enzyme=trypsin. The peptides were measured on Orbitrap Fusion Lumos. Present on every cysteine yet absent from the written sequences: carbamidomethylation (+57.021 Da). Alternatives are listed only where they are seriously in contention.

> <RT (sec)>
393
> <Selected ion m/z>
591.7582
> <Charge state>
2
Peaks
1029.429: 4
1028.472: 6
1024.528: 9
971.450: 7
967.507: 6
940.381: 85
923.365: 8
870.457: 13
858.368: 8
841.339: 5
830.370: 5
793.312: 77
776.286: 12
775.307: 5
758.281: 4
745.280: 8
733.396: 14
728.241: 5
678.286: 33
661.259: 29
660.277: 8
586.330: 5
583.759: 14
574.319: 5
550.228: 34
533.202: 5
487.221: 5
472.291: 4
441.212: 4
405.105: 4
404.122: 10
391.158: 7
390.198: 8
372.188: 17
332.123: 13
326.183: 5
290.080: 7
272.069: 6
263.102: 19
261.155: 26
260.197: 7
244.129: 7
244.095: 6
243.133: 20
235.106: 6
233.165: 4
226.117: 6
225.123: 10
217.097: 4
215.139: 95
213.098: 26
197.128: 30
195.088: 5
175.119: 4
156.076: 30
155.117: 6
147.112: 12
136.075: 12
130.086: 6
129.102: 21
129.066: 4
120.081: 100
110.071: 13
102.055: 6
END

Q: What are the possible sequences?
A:
1) ELFDQCENK, 99%

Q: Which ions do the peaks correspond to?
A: a1 = 102.055, imm(F) = 120.081, y1-H2O = 129.102, y1-NH3 = 130.086, y1 = 147.112, a2 = 215.139, b2-H2O = 225.123, internal FD-CO = 235.106, b2 = 243.133, y2-NH3 = 244.129, y2 = 261.155, internal FD = 263.102, internal CE-H2O = 272.069, internal CE = 290.080, b3-H2O = 372.188, b3 = 390.198, internal FDQ = 391.158, internal DQC = 404.122, b4-H2O = 487.221, y4-NH3 = 533.202, y4 = 550.228, y5-H2O = 660.277, y5-NH3 = 661.259, y5 = 678.286, b6-H2O = 775.307, b6-NH3 = 776.286, b6 = 793.312, y7 = 940.381